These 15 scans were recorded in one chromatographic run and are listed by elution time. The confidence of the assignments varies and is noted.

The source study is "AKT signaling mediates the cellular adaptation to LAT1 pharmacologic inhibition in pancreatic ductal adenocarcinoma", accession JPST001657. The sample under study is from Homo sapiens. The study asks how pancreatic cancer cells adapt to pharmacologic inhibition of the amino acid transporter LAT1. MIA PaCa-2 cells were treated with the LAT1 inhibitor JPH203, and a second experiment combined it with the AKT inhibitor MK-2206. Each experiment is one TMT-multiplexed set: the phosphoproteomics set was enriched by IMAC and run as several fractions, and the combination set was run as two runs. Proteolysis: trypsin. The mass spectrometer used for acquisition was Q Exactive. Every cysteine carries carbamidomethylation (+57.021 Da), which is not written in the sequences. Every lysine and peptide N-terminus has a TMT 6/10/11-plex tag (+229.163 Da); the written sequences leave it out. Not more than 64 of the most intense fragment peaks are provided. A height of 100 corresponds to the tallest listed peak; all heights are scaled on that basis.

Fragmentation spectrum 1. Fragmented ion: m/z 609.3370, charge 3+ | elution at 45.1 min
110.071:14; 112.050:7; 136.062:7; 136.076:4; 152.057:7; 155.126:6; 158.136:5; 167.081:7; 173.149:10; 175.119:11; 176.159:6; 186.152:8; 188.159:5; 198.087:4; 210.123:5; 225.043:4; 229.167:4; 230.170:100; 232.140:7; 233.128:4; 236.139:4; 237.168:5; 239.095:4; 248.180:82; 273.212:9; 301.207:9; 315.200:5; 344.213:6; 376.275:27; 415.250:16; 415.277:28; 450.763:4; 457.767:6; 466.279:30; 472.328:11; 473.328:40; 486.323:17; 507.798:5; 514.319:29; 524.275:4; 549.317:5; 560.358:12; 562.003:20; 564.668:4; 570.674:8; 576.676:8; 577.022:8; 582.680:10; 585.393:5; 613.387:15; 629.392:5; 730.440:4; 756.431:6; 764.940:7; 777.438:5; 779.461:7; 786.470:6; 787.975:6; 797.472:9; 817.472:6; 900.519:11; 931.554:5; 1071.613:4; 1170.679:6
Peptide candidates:
#1 ANVVTT(ph)PSTNRK: probable, 95%
Protein's organism: Homo sapiens; Neutral mass: 1824.989 Da; Order not shown by the fragments: T5-T6, P7-R11
Fragment annotation: 230.170 whole tag; 466.279 y6++; 514.319 b3; 376.275 y1; 486.323 a3; 415.250 b2; 613.387 b4; 273.212 a1; 301.207 b1; 797.472 b6-H3PO4; 576.676 prec-H3PO4+++; 817.472 y5-NH3; 457.767 y6-NH3++; 585.393 a4; 629.392 y3-NH3; 931.554 y6; 315.200 y3-NH3++; 507.798 y7-H3PO4++; 730.440 y4-NH3

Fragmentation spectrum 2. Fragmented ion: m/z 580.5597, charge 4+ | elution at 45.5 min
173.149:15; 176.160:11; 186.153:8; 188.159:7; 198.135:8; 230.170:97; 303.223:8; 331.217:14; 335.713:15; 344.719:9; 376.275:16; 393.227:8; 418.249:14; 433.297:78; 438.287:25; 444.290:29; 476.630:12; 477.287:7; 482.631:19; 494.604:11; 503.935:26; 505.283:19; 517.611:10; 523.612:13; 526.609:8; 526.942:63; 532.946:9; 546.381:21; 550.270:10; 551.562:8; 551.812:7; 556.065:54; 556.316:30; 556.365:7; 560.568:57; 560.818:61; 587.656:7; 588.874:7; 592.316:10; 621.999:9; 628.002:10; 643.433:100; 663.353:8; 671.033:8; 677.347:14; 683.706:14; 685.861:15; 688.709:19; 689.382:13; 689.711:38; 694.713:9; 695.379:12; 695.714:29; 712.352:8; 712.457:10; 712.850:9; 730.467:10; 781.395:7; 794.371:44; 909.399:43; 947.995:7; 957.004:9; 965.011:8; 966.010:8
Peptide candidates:
#1 TSSSSDDSKRS(ph)PLGK: probable, 85%
#2 TSSSSDDS(ph)KRSPLGK: outside chance, 10%
The doubt is over which residue is modified.
Protein's organism: Homo sapiens; Neutral mass: 2318.210 Da; Order not shown by the fragments: S5-D6, S8-K9
Fragment annotation for the leading candidate: 643.433 y4; 230.170 whole tag; 433.297 y2; 556.065 prec-H3PO4++++; 794.371 b6; 909.399 b7; 556.316 prec-H3PO4++++ iso1; 503.935 b10+++; 546.381 y3; 505.283 b3; 376.275 y1; 677.347 b9++; 418.249 b2; 331.217 b1; 592.316 b4; 712.457 y5-H3PO4; 303.223 a1; 477.287 a3

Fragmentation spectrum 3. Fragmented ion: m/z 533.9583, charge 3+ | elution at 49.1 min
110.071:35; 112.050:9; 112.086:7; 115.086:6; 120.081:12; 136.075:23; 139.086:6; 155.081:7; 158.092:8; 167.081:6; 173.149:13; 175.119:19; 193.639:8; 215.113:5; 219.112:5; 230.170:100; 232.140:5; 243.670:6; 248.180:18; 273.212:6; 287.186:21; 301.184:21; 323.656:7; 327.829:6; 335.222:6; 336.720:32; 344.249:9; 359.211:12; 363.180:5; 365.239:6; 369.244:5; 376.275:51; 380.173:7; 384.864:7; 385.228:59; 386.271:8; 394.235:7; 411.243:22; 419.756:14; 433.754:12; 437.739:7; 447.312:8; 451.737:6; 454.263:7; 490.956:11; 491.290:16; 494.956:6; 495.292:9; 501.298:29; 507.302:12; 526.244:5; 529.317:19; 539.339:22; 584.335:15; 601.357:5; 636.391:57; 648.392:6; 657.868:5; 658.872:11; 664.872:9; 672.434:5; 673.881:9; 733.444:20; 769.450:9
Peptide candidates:
#1 RQSVS(ph)PPYK: secure, 99%
Protein's organism: Homo sapiens; Neutral mass: 1598.853 Da; Order not shown by the fragments: Q2-S3, V4-S5
Fragment annotation: 230.170 whole tag; 385.228 b5-H3PO4++; 636.391 y3; 376.275 y1; 501.298 prec-H3PO4+++; 136.075 imm(Y); 539.339 y2; 301.184 b3++; 733.444 y4; 584.335 b3-NH3; 433.754 b6-H3PO4++; 769.450 b5-H3PO4; 386.271 b1; 193.639 b1++; 112.086 imm(R-NH3); 601.357 b3

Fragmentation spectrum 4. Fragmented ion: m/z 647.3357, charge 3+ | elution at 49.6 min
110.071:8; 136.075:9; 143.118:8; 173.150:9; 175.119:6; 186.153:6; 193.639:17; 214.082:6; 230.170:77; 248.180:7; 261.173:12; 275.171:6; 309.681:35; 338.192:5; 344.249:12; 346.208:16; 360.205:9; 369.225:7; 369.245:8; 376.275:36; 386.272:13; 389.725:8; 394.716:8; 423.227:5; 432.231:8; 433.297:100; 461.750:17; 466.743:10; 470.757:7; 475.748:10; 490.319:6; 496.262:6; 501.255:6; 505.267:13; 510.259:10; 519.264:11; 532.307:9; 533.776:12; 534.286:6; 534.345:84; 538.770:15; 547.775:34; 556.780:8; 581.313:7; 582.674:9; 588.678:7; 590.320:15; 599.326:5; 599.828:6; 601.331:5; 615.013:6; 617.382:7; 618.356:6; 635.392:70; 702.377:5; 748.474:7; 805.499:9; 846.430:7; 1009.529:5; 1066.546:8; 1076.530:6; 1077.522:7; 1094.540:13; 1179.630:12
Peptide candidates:
#1 RYS(ph)TSGSSGLTTGK: probable, 95%
Protein's organism: Homo sapiens; Neutral mass: 1938.985 Da; Order not shown by the fragments: S3-S8
Fragment annotation: 433.297 y2; 534.345 y3; 230.170 whole tag; 635.392 y4; 376.275 y1; 309.681 b3-H3PO4++; 547.775 b9-H3PO4++; 193.639 b1++; 1094.540 b9-H3PO4; 386.272 b1; 519.264 b8-H3PO4++; 475.748 b7-H3PO4++; 360.205 b4-H3PO4++; 136.075 imm(Y); 532.307 b2-NH3; 805.499 y6; 432.231 b6-H3PO4++; 748.474 y5; 617.382 y4-H2O; 275.171 b2++; 618.356 b3-H3PO4

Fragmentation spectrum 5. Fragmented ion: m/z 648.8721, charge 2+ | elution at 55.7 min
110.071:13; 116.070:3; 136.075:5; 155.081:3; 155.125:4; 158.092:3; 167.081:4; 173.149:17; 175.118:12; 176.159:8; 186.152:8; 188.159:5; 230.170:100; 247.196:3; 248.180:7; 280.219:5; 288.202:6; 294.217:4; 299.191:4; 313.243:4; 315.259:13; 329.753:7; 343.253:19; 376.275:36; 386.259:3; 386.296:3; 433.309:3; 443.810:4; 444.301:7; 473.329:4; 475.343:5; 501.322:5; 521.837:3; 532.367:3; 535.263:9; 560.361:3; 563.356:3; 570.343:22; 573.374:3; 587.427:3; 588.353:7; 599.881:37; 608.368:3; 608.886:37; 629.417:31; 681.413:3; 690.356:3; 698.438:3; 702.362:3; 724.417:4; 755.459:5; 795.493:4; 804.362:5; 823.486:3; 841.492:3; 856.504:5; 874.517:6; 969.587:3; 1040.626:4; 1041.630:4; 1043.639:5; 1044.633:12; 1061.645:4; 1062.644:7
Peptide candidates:
#1 LTGS(ph)PGVK: secure, 99%
Protein's organism: Homo sapiens; Neutral mass: 1295.730 Da; Order not shown by the fragments: none
Fragment annotation: 230.170 whole tag; 599.881 prec-H3PO4++; 376.275 y1; 629.417 y4; 570.343 b4-H3PO4; 343.253 b1; 315.259 a1; 444.301 b2; 501.322 b3; 755.459 y6-H3PO4; 475.343 y2; 856.504 y7-H3PO4; 724.417 b6-H3PO4; 473.329 a3; 532.367 y3; 698.438 y5-H3PO4; 823.486 b7-H3PO4

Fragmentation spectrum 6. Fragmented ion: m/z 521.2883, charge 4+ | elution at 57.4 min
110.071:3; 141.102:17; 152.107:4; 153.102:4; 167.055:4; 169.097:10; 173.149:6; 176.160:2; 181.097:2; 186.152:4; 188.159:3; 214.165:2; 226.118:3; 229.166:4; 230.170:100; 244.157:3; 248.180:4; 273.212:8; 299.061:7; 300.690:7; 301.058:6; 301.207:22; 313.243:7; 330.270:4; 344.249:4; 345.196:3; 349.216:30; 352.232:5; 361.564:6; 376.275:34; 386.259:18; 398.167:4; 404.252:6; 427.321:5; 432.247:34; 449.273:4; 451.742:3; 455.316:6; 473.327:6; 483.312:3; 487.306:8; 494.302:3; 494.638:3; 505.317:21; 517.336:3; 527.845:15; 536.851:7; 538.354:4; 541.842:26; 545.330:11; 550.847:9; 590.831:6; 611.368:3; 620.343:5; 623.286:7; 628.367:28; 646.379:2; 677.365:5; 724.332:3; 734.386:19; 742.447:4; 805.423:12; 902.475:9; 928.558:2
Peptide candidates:
#1 AMLT(ph)PKPAGGDEK: secure, 99%
Protein's organism: Homo sapiens; Neutral mass: 2081.124 Da; Order not shown by the fragments: T4-K6
Fragment annotation: 230.170 whole tag; 432.247 b2; 376.275 y1; 628.367 b4-H3PO4; 541.842 b6-H3PO4++; 301.207 b1; 505.317 y2; 734.386 y5; 141.102 int. PA-CO; 805.423 y6; 545.330 b3; 169.097 int. PA; 902.475 y7; 487.306 y2-H2O; 273.212 a1; 590.831 b6++; 404.252 a2; 455.316 int. PK; 427.321 int. PK-CO; 677.365 y4; 620.343 y3; 398.167 int. PAGGD; 226.118 int. PAG; 451.742 y7++; 517.336 a3; 244.157 y2-H2O++

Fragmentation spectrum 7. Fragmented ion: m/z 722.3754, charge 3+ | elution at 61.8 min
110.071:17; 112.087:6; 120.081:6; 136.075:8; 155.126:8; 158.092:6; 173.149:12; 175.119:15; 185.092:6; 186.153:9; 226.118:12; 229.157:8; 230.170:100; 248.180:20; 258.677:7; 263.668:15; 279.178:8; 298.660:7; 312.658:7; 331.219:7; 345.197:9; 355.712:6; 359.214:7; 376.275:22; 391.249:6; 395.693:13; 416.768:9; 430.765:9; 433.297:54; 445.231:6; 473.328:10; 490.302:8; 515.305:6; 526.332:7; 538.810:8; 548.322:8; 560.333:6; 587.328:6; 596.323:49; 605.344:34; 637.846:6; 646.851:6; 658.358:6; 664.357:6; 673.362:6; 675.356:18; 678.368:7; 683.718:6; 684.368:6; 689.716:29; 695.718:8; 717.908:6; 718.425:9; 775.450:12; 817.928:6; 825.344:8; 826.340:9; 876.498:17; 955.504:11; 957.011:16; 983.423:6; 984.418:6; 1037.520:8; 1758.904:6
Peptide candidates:
#1 EKGSFS(ph)DTGLGDGK: probable, 90%
#2 EKGS(ph)FSDTGLGDGK: outside chance, 10%
The doubt is over which residue is modified.
Protein's organism: Homo sapiens; Neutral mass: 2164.104 Da; Order not shown by the fragments: K2-S4, F5-D7
Fragment annotation for the leading candidate: 230.170 whole tag; 433.297 y2; 596.323 b7-H3PO4++; 605.344 y4; 689.716 prec-H3PO4+++; 376.275 y1; 675.356 b9-H3PO4++; 876.498 y7; 775.450 y6; 718.425 y5; 430.765 b4++; 548.322 y3; 538.810 b6-H3PO4++; 331.219 a1; 359.214 b1; 817.928 b12-H3PO4++; 120.081 imm(F); 646.851 b8-H3PO4++

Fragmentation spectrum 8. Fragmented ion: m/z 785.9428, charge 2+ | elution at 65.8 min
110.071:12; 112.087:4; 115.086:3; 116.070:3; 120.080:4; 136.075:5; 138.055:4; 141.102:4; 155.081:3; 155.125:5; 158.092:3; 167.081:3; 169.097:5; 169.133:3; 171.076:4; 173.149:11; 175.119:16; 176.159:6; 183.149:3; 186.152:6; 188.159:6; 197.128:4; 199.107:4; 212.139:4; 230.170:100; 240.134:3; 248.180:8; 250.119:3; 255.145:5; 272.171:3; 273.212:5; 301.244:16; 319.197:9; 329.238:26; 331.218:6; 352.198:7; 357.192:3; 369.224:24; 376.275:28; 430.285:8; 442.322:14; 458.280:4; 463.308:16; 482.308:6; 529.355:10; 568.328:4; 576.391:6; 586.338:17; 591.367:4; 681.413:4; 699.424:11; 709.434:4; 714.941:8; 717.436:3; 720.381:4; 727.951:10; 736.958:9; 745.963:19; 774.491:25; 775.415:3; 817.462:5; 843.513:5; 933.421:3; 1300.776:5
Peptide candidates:
#1 VLSTS(ph)PTISK: probable, 95%
Protein's organism: Homo sapiens; Neutral mass: 1569.871 Da; Order not shown by the fragments: T4-S5, P6-T7
Fragment annotation: 230.170 whole tag; 376.275 y1; 329.238 b1; 774.491 y5; 463.308 y2; 301.244 a1; 442.322 b2; 699.424 b5-H3PO4; 529.355 b3; 736.958 prec-H3PO4++; 576.391 y3; 843.513 y6-H3PO4

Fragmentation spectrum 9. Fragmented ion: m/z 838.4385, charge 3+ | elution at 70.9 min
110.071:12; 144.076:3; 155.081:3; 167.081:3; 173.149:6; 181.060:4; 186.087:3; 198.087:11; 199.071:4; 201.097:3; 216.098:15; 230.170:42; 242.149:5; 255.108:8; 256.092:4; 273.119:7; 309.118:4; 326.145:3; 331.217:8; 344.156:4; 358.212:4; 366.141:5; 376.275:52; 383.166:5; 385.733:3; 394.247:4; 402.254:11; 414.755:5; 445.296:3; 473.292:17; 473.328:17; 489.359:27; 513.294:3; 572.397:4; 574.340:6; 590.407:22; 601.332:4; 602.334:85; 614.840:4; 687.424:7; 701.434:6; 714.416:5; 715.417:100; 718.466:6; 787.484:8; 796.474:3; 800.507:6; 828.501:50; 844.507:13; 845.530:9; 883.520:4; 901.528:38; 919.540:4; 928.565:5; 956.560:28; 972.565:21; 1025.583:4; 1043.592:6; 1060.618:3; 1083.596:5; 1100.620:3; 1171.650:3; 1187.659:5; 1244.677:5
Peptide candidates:
#1 TAAELLQSQGSQAGGS(ph)QTLK: secure, 99%
Protein's organism: Homo sapiens; Neutral mass: 2512.294 Da; Order not shown by the fragments: G10-S16
Fragment annotation: 715.417 b5; 602.334 b4; 376.275 y1; 828.501 b6; 230.170 whole tag; 901.528 y7-H3PO4; 956.560 b7; 489.359 y2; 590.407 y3; 972.565 y8-H3PO4; 473.292 b3; 216.098 int. QS; 844.507 y6-H3PO4; 402.254 b2; 198.087 int. QS-H2O; 331.217 b1; 787.484 y5-H3PO4; 255.108 int. SQG-H2O; 687.424 a5; 273.119 int. SQG; 574.340 a4; 718.466 y4; 1043.592 b8; 800.507 a6; 701.434 y4-NH3; 1244.677 y11-H3PO4; 928.565 a7; 242.149 int. LQ; 1187.659 y10-H3PO4; 1025.583 b8-H2O; 344.156 int. QSQ; 394.247 y5-H3PO4++; 572.397 y3-H2O; 1171.650 b9; 186.087 int. QG; 1100.620 y9-H3PO4; 445.296 a3; 326.145 int. QSQ-H2O

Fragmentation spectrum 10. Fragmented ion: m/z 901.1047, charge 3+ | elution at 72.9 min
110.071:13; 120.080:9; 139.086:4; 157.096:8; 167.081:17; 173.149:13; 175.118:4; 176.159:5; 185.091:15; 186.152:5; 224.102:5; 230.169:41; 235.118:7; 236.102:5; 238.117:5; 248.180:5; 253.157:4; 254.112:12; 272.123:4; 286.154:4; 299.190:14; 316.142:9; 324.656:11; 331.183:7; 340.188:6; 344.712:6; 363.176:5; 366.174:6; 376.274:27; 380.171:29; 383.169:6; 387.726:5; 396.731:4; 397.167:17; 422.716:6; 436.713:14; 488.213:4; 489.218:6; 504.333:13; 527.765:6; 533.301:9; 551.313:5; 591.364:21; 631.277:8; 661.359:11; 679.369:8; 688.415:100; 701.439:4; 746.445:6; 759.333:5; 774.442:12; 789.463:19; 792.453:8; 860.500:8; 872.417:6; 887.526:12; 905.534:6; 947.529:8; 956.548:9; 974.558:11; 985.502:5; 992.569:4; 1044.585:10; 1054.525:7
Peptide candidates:
#1 S(ph)PHQLLS(ph)PSSFSPSATPSQK: favoured, 75%
#2 S(ph)PHQLLSPSSFS(ph)PSATPSQK: outside chance, 15%
#3 S(ph)PHQLLSPS(ph)SFSPSATPSQK: outside chance, 5%
The doubt is over which residue is modified.
Protein's organism: Homo sapiens; Neutral mass: 2700.292 Da
Fragment annotation for the leading candidate: 688.415 y4; 230.169 whole tag; 380.171 b4++; 376.274 y1; 591.364 y3; 789.463 y5; 397.167 b1; 167.081 int. PS-H2O; 185.091 int. PS; 436.713 b5++; 110.071 imm(H); 504.333 y2; 254.112 int. PSS-H2O; 887.526 b6-H3PO4; 774.442 b5-H3PO4; 661.359 b4-H3PO4; 1044.585 y8; 120.080 imm(F); 316.142 b3++; 533.301 b3-H3PO4; 631.277 b3; 860.500 y6; 947.529 y7; 157.096 int. PS-CO; 331.183 b4-H3PO4++; 235.118 int. PH; 1054.525 b7-H3PO4; 872.417 b5; 527.765 b7-H3PO4++; 344.712 y4++; 985.502 b6; 759.333 b4; 363.176 int. PHQ; 387.726 b5-H3PO4++; 272.123 int. PSS

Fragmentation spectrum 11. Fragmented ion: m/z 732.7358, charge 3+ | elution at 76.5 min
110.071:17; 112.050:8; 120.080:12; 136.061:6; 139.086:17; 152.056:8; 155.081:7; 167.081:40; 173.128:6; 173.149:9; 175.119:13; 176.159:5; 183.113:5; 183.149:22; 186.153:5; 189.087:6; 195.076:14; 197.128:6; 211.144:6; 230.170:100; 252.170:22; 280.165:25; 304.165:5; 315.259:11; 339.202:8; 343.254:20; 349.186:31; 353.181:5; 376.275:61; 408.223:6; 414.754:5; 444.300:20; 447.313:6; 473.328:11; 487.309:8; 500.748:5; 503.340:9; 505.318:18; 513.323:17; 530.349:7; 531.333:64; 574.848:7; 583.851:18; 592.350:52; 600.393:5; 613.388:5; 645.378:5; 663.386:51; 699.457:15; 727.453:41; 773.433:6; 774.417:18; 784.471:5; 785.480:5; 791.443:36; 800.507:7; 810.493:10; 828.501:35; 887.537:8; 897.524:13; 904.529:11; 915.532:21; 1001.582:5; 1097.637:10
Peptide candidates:
#1 LTSPVTSIS(ph)PIQASEK: secure, 99%
Protein's organism: Homo sapiens; Neutral mass: 2195.186 Da; Order not shown by the fragments: P4-V5, I8-S9
Fragment annotation: 230.170 whole tag; 531.333 b3; 376.275 y1; 592.350 y3; 663.386 y4; 727.453 b5; 791.443 y5; 828.501 b6; 183.149 int. PI-CO; 915.532 b7; 444.300 b2; 343.254 b1; 774.417 y5-NH3; 505.318 y2; 513.323 b3-H2O; 699.457 a5; 897.524 b7-H2O; 315.259 a1; 904.529 y6; 810.493 b6-H2O; 1097.637 b9-H3PO4; 503.340 a3; 487.309 y2-H2O; 887.537 a7; 339.202 int. PIQ; 800.507 a6; 197.128 int. PV; 211.144 int. PI; 189.087 int. TS; 773.433 y5-H2O; 1001.582 y7; 645.378 y4-H2O

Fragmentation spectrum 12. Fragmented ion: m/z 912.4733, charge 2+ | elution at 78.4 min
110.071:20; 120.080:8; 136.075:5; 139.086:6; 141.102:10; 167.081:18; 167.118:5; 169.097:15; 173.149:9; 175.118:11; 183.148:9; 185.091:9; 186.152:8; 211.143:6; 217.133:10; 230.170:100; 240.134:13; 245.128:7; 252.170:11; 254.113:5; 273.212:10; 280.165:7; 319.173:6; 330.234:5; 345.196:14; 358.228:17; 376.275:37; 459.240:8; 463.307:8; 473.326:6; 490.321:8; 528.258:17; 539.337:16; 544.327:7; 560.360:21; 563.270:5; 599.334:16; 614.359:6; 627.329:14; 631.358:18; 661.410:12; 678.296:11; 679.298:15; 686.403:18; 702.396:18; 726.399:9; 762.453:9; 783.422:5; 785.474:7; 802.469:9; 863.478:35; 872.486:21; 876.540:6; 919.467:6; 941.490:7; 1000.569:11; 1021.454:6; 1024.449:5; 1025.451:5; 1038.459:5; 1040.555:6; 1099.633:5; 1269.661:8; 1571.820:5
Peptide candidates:
#1 DGGS(ph)VVGASVFYK: secure, 99%
Protein's organism: Homo sapiens; Neutral mass: 1822.932 Da; Order not shown by the fragments: S4-V5, G7-S9
Fragment annotation: 230.170 whole tag; 376.275 y1; 863.478 prec-H3PO4++; 686.403 y3; 528.258 b4-H3PO4; 539.337 y2; 627.329 b5-H3PO4; 345.196 b1; 1000.569 y7; 726.399 b6-H3PO4; 459.240 b3; 120.080 imm(F); 785.474 y4; 941.490 b9-H3PO4; 1021.454 b9-H2O; 1040.555 b10-H3PO4; 783.422 b7-H3PO4; 1099.633 y8; 136.075 imm(Y)

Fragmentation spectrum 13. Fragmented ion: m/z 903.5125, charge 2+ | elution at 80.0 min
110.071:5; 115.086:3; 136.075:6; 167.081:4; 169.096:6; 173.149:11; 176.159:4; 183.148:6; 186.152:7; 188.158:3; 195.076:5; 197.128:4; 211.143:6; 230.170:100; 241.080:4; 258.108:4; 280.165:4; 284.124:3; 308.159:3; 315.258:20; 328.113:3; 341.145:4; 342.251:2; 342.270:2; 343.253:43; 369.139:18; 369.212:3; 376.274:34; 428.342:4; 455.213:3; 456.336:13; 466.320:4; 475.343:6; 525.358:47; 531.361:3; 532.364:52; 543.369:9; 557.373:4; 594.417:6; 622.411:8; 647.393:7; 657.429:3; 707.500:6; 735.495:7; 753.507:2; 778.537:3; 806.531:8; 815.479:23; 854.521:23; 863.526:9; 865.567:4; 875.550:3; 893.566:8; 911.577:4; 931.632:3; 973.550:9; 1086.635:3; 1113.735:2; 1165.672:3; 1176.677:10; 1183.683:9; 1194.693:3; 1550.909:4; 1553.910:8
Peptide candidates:
#1 LIS(ph)PLASPADGVK: secure, 99%
Protein's organism: Homo sapiens; Neutral mass: 1805.010 Da; Order not shown by the fragments: A6-S7, P8-A9
Fragment annotation: 230.170 whole tag; 532.364 y3; 525.358 b3-H3PO4; 343.253 b1; 376.274 y1; 854.521 prec-H3PO4++; 815.479 y6; 315.258 a1; 456.336 b2; 1176.677 b10-H3PO4; 1183.683 y10; 973.550 y8; 622.411 b4-H3PO4; 893.566 b7-H3PO4; 806.531 b6-H3PO4; 735.495 b5-H3PO4; 647.393 y4; 169.096 int. PA; 211.143 int. PL; 475.343 y2; 183.148 int. PL-CO; 341.145 int. PADG; 428.342 a2; 1165.672 y10-H2O; 369.212 int. PLAS; 284.124 int. PAD; 1086.635 y9

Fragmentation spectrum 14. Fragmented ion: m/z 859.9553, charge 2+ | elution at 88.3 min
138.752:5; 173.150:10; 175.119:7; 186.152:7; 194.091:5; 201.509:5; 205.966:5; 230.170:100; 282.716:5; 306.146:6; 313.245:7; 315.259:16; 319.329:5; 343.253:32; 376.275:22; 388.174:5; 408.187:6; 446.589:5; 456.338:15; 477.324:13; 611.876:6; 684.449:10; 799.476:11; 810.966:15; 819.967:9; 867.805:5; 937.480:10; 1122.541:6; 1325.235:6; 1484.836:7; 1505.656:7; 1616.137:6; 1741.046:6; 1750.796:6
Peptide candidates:
#1 LLLDDS(ph)FETK: secure, 98%
Protein's organism: Homo sapiens; Neutral mass: 1717.896 Da; Order not shown by the fragments: L3-D4, S6-E8
Fragment annotation: 230.170 whole tag; 343.253 b1; 376.275 y1; 315.259 a1; 456.338 b2; 810.966 prec-H3PO4++; 477.324 y2; 799.476 b5; 937.480 y6-H3PO4; 684.449 b4

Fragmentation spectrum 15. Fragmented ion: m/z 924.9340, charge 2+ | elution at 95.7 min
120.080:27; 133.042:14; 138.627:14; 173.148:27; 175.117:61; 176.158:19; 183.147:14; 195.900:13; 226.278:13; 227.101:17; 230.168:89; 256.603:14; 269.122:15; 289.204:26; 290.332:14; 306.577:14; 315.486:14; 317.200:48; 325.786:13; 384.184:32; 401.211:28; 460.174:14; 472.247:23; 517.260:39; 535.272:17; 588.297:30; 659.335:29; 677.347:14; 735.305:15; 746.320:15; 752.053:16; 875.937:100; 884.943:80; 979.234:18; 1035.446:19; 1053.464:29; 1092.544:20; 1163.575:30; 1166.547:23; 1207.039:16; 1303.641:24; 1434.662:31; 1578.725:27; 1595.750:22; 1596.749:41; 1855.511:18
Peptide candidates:
#1 SMS(ph)AAFCSLLAPER: probable, 95%
Protein's organism: Homo sapiens; Neutral mass: 1847.853 Da; Order not shown by the fragments: M2-A4, F6-L10, P12-E13
Fragment annotation: 875.937 prec-H3PO4++; 230.168 whole tag; 175.117 y1; 317.200 b1; 517.260 b3-H3PO4; 384.184 y3-NH3; 1434.662 y13-H3PO4; 588.297 b4-H3PO4; 1163.575 y10; 1053.464 b8-H3PO4; 659.335 b5-H3PO4; 401.211 y3; 120.080 imm(F); 289.204 a1; 1303.641 y12-H3PO4; 472.247 y4; 1166.547 b9-H3PO4; 1092.544 y9; 227.101 int. PE; 133.042 imm(C(cam))